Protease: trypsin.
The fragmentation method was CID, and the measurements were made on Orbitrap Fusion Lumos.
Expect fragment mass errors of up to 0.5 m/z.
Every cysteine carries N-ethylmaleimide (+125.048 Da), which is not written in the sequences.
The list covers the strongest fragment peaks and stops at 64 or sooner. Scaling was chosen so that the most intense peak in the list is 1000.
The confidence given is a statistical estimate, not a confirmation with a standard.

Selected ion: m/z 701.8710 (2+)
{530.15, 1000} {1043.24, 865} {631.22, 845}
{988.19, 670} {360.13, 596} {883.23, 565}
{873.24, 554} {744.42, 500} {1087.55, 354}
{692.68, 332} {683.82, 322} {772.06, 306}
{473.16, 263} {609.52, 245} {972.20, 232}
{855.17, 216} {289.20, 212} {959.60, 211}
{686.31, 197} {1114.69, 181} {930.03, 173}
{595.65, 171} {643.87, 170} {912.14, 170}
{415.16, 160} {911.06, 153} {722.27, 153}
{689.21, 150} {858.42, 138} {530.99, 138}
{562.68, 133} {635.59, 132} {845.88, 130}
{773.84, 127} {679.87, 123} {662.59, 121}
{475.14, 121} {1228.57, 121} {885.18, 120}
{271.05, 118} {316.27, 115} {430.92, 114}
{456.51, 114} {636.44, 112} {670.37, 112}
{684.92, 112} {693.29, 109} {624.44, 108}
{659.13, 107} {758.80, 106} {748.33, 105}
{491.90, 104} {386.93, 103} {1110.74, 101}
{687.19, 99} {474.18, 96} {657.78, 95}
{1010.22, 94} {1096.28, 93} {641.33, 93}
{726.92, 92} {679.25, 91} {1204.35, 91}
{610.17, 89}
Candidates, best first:
1. LAMVDELTGIANR	99%
Modified residues: none | Calculated monoisotopic mass: 1401.7286 Da | Backbone bonds with an ion: 8 of 12 | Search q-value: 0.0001 | Neutral mass: 1401.727 Da | Order not shown by the fragments: L1-M3, D5-E6, T8-G9
Marked peaks:
y5 or b5 530.15
b10 1043.24
y6 631.22
y9 988.19
y3 360.13
y8 or b8 873.24
y7 744.42
y10 1087.55
prec-H2O^2+ 692.68
b7 772.06
y4 473.16
y2 289.20
b4 415.16
b12 1228.57
y2-H2O 271.05
y6^2+ or b3 316.27
b6 659.13
y4 isotope 474.18